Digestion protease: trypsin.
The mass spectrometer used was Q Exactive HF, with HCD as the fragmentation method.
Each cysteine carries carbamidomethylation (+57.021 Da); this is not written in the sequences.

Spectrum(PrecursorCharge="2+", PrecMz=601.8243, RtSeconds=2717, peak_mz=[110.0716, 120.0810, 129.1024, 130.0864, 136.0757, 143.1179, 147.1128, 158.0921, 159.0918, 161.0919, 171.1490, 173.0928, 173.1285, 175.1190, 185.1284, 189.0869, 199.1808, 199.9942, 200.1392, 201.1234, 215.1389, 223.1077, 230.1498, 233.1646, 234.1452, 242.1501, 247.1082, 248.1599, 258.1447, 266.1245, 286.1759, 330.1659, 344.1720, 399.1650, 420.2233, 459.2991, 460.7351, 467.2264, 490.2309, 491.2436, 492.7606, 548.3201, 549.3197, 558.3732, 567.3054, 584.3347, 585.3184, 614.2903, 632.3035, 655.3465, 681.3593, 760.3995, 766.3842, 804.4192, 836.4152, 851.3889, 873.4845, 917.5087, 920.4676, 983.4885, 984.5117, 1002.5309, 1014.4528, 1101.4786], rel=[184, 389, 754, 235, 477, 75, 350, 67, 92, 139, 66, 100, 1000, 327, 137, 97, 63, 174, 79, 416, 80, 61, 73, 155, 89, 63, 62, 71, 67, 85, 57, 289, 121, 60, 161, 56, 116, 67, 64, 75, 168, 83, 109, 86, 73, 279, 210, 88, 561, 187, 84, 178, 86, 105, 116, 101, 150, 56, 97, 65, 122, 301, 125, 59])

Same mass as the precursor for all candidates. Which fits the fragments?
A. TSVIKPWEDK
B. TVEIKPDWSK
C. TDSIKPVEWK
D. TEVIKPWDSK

TVEIKPDWSK, labeled B. Count of matched b and y ions: 2 for A, 10 for B, 1 for C and 7 for D.

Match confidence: firm, 99%
Annotation: [(129.10, "y1-H2O+"), (130.09, "y1-NH3+"), (147.11, "y1+"), (159.09, "W immonium"), (173.13, "a2+"), (201.12, "b2+"), (234.15, "y2+"), (286.18, "b5++"), (330.17, "b3+"), (399.17, "int. PDW"), (420.22, "y3+"), (492.76, "y8-H2O++"), (614.29, "y5-H2O+"), (632.30, "y5+"), (760.40, "y6+"), (873.48, "y7+"), (984.51, "y8-H2O+"), (1002.53, "y8+")]